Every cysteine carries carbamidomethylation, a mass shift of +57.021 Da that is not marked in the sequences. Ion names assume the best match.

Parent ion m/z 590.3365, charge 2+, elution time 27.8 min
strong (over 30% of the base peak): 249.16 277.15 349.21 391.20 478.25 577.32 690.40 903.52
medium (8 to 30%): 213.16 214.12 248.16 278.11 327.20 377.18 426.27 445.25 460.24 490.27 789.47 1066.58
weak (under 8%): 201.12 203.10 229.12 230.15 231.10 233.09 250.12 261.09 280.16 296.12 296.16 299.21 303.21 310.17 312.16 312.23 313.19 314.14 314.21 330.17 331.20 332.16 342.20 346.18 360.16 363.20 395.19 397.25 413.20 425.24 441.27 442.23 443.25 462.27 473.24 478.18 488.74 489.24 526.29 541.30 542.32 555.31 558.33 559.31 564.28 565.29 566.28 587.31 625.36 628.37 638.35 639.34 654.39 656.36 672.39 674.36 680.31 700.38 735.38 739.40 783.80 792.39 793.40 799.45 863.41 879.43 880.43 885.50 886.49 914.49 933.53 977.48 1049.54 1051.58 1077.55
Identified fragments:
248.16 → y2 +TK
349.21 → y3 +T
478.25 → y4 +E
577.32 → y5 +V
690.40 → y6 +I
789.47 → y7 +V
903.52 → y8 +N
1066.58 → y9 +Y
277.15 → b2 +IY
391.20 → b3 +N
490.27 → b4 +V
230.15 → y2-H2O
331.20 → y3-H2O
460.24 → y4-H2O
559.31 → y5-H2O
672.39 → y6-H2O
885.50 → y8-H2O
886.49 → y8-NH3
1049.54 → y9-NH3
473.24 → b4-NH3
249.16 → a2
363.20 → a3
462.27 → a4
201.12 → int(VE-CO)
203.10 → int(TT)
213.16 → int(VI)
214.12 → int(NV)
229.12 → int(VE)
231.10 → int(ET)
250.12 → int(YN-CO)
278.11 → int(YN)
312.16 → int(VET-H2O)
312.23 → int(VIV)
327.20 → int(NVI)
330.17 → int(VET)
342.20 → int(IVE)
377.18 → int(YNV)
426.27 → int(NVIV)
441.27 → int(VIVE)
Call: IYNVIVETTK (0.99)
PTMs: none
Calculated monoisotopic mass: 1178.6547 Da
Precursor mass error: +3.2 ppm
Intensity explained: 84%
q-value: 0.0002
Taxon: Galleria mellonella
Precursor neutral mass: 1178.658 Da
Stretches of unproven order: T9-K10

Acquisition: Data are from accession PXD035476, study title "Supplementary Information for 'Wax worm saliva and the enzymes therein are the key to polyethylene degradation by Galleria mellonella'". This one is from Galleria mellonella. Sample conditions: material: saliva; time: larva; medium: beeswax. Cleavage enzyme: trypsin. Instrument used: Q Exactive HF.